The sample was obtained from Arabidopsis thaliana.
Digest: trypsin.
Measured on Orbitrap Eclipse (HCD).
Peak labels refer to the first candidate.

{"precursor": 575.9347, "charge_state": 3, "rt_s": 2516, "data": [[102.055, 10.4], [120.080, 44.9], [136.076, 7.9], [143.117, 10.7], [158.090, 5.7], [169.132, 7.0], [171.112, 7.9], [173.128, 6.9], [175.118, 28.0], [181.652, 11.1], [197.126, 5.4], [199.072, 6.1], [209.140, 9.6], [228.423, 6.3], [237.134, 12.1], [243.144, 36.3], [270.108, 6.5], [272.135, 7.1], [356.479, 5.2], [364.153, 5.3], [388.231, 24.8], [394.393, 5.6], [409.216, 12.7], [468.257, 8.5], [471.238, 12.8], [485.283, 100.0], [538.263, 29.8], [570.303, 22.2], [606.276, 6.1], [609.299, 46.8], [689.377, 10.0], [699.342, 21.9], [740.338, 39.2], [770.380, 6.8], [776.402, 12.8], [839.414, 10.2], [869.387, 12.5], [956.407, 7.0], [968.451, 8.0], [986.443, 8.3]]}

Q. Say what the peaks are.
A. imm E (102.055), imm Y (136.076), int(AV-CO) (143.117), y1-NH3 (158.090), int(AV) (171.112), y1 (175.118), a2 (209.140), b2 (237.134), y3 (409.216), b4 (471.238), y4 (538.263), b5 (570.303), y5 (609.299), b6 (699.342), y6 (740.338), b7 (770.380), b8-H2O (839.414), y7 (869.387), y8 (956.407), b9-H2O (968.451), b9 (986.443)

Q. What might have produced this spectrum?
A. {"HVYAVEASEMAEYAR": "99%"}

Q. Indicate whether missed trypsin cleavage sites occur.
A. Missed sites: 0.

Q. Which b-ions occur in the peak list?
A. b2, b4, b5, b6, b7 and b9.

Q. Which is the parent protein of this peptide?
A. Probable histone-arginine methyltransferase 1.3 (PRMT13, Q84W92), residues 208 to 222 (not unique: other genes encoding it, 4).

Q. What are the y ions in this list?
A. y1, y3, y4, y5, y6, y7 and y8.